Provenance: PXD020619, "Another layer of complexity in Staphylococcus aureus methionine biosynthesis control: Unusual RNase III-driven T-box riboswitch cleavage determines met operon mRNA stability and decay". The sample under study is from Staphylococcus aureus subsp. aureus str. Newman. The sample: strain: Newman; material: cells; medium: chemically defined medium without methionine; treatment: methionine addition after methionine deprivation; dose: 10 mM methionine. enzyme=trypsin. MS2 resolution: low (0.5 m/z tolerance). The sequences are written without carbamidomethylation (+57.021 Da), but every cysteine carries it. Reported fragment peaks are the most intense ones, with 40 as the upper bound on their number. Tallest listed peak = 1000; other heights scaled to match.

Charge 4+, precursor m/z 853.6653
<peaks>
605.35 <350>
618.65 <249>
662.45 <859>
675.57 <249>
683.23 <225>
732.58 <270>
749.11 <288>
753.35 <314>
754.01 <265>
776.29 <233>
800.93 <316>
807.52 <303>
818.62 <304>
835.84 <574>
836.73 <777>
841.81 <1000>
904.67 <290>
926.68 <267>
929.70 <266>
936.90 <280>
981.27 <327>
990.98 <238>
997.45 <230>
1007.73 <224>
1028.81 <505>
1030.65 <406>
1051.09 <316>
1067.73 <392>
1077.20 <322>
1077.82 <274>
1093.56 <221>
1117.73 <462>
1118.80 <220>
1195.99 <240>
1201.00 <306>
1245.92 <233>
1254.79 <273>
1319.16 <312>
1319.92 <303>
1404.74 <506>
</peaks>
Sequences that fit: {"EKSPLEGYSVCVFPDSLDEGANIEIGYLPGR": "fairly confident, 90%"}
Chemical formula: C151H231N37O51S
Monoisotopic mass: 3410.6340 Da
Matched intensity: 23%
Cleavages seen: 6 of 30
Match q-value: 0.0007
From protein: Protein/nucleic acid deglycase HchA (hchA, A6QEK3)
Position in protein: 204-234
Precursor neutral mass: 3410.632 Da
Stretches of unproven order: E1-V12, P14-E19, G20-E24, Y27-R31
Peaks accounted for: 605.35 y5 | 662.45 y6 | 675.57 b12++ | 749.11 b13++ | 904.67 y8 or b8 | 1077.20 b19++ | 1245.92 b23-H2O++ or y23-H2O++ | 1254.79 y23++ or b23++ | 1319.16 b24++